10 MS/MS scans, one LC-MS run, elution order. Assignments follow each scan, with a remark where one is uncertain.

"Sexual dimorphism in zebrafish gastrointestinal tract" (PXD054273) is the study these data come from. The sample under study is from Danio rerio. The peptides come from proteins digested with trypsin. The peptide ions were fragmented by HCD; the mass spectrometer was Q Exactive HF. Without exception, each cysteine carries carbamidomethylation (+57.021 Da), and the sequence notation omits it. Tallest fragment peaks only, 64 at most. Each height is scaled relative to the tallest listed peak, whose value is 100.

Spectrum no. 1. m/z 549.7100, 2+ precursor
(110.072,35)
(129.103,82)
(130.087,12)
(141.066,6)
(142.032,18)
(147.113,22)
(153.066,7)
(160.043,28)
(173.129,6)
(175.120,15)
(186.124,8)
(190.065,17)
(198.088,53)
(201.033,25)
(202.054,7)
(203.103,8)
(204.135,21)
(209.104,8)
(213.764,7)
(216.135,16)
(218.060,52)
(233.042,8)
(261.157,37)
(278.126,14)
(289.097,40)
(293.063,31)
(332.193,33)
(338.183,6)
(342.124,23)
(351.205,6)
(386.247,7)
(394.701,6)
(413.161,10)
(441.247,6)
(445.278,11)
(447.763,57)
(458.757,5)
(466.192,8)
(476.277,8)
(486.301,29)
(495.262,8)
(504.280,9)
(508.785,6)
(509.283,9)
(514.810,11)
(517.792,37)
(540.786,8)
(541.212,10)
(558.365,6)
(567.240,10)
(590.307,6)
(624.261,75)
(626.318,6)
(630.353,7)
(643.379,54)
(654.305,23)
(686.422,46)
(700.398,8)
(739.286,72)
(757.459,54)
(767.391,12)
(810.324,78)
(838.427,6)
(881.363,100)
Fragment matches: -
Sequence: none found

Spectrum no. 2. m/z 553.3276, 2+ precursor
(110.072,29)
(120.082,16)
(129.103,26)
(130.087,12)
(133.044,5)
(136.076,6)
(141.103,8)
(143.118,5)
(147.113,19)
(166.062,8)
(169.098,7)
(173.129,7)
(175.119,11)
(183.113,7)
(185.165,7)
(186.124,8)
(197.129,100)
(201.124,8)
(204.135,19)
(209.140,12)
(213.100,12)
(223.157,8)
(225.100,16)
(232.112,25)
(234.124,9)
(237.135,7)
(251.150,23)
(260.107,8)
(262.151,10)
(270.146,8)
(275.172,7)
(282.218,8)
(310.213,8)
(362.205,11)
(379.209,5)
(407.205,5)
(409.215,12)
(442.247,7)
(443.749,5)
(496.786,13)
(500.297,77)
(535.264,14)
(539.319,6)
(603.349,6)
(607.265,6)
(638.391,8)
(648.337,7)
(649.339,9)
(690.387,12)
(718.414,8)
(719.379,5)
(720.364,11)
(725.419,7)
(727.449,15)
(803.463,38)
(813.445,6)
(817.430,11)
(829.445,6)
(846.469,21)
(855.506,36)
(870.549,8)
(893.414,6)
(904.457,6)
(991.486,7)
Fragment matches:
y1: 175.12
y6: 727.45
y7: 855.51
y8^2: 496.79
b2: 251.15
b3: 379.21
a2: 223.16
H immonium: 110.07
Sequence: LHQTQLLPR (likely)

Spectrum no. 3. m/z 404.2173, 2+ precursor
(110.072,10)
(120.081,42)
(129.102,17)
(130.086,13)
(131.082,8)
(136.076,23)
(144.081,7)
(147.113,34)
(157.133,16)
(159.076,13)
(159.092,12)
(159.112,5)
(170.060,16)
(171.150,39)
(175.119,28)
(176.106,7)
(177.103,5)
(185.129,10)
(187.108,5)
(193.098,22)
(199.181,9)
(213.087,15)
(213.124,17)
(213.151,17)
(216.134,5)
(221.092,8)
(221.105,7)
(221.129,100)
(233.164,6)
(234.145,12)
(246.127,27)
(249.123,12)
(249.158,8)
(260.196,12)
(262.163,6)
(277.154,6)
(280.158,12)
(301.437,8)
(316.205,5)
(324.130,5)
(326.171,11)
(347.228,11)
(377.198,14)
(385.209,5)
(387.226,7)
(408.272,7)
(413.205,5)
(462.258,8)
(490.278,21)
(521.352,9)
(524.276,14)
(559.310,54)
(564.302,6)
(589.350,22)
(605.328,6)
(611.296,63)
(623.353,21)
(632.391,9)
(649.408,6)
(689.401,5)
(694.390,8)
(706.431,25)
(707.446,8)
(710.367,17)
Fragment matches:
y1: 147.11
y2: 234.15
y3: 347.23
y4: 462.26
y5: 559.31
y5^2: 280.16
b2: 249.12
y1-H2O: 129.10
y1-NH3: 130.09
y2-H2O: 216.13
a2: 221.13
int. PDL: 326.17
int. PDLS: 413.21
F immonium: 120.08
Sequence: TFPDLSK (very likely)
PTMs: none | From protein: Beta-hexosaminidase (hexa, A0A8M9PGT9)

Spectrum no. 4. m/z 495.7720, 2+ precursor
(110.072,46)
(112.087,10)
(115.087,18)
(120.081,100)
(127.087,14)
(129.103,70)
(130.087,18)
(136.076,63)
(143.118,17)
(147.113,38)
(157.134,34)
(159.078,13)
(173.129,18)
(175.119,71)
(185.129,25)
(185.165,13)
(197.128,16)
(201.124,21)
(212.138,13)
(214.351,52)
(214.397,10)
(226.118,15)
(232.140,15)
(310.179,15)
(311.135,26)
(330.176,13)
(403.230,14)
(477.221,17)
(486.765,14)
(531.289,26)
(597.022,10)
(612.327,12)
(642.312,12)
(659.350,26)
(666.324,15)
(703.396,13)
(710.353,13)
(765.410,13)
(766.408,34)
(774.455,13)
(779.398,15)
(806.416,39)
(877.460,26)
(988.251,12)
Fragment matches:
y1: 175.12
y3: 403.23
y4: 531.29
y5: 659.35
y5^2: 330.18
y6: 806.42
y7: 877.46
b2: 185.13
a2: 157.13
prec-H2O^2: 486.77
R-NH3 immonium: 112.09
F immonium: 120.08
Sequence: LAFQQLDR (very likely)
PTMs: none

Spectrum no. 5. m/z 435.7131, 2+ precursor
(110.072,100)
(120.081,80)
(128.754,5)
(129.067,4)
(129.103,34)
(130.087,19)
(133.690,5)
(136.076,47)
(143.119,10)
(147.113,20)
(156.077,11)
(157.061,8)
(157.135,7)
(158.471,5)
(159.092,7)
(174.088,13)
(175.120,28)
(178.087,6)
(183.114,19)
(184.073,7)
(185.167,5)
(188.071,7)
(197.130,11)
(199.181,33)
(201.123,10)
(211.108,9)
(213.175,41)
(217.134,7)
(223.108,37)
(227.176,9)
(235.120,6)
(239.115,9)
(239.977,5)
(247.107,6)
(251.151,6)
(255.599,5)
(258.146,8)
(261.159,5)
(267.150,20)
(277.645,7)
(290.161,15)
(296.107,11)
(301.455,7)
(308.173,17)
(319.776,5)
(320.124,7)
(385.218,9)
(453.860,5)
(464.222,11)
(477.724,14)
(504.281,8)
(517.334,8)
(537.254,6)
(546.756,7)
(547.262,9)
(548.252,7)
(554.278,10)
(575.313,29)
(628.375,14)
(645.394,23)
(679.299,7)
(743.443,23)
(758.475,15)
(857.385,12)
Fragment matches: -
Sequence: not identified

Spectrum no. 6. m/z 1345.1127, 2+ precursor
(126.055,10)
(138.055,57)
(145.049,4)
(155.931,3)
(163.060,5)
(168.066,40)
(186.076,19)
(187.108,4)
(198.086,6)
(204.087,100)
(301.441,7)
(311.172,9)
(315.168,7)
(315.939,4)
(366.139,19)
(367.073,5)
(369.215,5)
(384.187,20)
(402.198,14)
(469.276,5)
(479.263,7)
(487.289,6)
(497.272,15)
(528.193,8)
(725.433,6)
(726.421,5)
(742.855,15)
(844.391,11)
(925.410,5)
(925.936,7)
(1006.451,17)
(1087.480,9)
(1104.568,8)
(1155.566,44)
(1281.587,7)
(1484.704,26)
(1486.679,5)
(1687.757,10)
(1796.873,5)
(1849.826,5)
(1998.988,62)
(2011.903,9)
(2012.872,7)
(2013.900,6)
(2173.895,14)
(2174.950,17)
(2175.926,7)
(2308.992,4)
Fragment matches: -
Sequence: no confident match

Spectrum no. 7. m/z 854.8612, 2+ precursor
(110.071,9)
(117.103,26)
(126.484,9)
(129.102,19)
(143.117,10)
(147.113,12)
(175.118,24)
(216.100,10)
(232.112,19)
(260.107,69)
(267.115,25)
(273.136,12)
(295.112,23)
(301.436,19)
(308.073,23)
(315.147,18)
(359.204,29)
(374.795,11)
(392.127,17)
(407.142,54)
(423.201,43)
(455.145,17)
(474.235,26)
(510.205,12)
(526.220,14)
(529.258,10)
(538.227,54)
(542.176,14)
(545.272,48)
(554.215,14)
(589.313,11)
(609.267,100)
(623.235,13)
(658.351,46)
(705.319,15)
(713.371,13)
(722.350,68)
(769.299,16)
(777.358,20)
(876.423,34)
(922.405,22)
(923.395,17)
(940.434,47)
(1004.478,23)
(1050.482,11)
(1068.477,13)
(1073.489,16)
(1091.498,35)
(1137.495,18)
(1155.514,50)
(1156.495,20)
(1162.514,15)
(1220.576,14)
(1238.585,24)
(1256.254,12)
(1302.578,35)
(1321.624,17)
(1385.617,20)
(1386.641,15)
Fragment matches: -
Sequence: unknown

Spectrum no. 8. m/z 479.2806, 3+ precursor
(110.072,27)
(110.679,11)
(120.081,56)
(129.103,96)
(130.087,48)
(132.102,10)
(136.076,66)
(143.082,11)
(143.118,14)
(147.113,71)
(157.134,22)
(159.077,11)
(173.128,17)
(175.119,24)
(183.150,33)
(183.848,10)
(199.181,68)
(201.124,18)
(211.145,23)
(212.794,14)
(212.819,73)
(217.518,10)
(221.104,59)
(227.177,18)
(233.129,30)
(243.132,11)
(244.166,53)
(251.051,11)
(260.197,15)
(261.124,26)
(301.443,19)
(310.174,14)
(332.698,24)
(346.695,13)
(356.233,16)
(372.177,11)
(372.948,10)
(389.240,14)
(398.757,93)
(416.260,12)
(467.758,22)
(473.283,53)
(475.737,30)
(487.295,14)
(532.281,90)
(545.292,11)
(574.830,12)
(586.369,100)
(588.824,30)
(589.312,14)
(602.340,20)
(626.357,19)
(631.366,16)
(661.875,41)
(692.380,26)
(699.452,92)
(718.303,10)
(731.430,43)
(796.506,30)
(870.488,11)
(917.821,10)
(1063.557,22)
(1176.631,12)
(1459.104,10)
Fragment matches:
y1: 147.11
y2: 260.20
y5: 631.37
y10^2: 626.36
y11^2: 661.88
b6: 692.38
b6^2: 346.70
b8^2: 467.76
b9: 1063.56
b9^2: 532.28
b10: 1176.63
b10^2: 588.82
y1-H2O: 129.10
y1-NH3: 130.09
a2: 157.13
prec-H2O^3: 473.28
int. LEE: 372.18
H immonium: 110.07
Sequence: LADRVHLEELLK (near certain)
PTMs: none | From protein: Xaa-Pro dipeptidase (pepd, Q7SXT5)

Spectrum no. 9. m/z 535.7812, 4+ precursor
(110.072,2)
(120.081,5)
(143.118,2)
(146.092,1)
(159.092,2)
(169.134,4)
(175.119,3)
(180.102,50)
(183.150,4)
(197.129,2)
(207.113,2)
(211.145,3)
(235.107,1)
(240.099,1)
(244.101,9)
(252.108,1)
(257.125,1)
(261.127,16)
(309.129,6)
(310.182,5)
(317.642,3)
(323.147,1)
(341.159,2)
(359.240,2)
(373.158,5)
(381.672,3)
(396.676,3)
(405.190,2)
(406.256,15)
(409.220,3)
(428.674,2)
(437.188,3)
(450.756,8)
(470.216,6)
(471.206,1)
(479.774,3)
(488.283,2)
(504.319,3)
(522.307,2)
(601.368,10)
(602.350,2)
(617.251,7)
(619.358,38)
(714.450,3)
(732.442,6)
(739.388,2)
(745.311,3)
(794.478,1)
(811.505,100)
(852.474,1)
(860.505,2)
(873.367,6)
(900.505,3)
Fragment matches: -
Sequence: no peptide assigned
A peptide near this m/z would explain some peaks: LM[+15.9949]PILEAIR/2 at m/z 536.32, with y1 175.12, b2 261.13, y3 359.24, y4 488.28, y5 601.37, y6 714.45, y7 811.51

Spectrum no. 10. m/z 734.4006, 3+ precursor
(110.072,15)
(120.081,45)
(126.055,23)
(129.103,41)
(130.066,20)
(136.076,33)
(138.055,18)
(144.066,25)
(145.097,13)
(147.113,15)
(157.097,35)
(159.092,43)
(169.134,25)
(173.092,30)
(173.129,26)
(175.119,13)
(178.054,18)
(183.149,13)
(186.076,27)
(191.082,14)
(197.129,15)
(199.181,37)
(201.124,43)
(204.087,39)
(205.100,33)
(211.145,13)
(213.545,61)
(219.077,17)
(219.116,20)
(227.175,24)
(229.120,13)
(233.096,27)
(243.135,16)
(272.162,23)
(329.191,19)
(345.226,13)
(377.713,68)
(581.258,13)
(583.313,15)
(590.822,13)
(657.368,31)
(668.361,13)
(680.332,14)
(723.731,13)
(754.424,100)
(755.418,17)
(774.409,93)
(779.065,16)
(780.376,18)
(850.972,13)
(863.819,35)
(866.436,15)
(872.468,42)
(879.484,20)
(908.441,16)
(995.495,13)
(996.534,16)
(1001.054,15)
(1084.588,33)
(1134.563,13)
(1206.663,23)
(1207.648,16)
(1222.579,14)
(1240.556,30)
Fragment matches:
y1: 175.12
y6: 657.37
y6^2: 329.19
y7: 754.42
y7^2: 377.71
y9: 996.53
y11: 1206.66
y12^2: 668.36
y18^2: 1001.05
b2: 201.12
b9: 995.50
y8-NH3: 866.44
a2: 173.13
Y immonium: 136.08
Sequence: SLLSSYSKEPILEPPAVQSR (likely)